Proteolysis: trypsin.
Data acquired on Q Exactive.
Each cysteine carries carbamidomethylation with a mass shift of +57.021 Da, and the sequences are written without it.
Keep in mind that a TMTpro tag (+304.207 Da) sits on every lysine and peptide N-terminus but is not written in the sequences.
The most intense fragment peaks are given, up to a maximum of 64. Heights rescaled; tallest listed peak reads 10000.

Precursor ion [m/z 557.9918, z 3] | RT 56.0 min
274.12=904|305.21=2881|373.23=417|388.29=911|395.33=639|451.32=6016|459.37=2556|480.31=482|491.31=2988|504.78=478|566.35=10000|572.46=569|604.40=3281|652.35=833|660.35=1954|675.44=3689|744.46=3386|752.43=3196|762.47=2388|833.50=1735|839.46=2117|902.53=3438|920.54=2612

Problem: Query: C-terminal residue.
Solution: Lysine, symbol K.

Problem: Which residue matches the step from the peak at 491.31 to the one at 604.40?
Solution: The residue matching the gap of 113.09 is leucine or isoleucine (L/I), residue mass 113.08.

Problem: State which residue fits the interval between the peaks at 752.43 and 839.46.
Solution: That is a gap of 87.03, so it matches serine (S) (residue mass 87.03).

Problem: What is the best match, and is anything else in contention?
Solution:
1) SVLASASWDK [99%]

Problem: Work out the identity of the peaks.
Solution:
* 566.35 = y2
* 451.32 = y1
* 675.44 = b4
* 902.53 = b7-H2O
* 744.46 = b5-H2O
* 604.40 = b3
* 752.43 = y3
* 491.31 = b2
* 305.21 = cleaved tag
* 920.54 = b7
* 762.47 = b5
* 839.46 = y4
* 833.50 = b6
* 274.12 = internal SW

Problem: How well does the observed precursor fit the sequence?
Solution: theoretical_mz=557.9902; error=+2.8 ppm.

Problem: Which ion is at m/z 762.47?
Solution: mz=762.47; ion=b5; description=the first 5 residues (SVLAS), charge 1+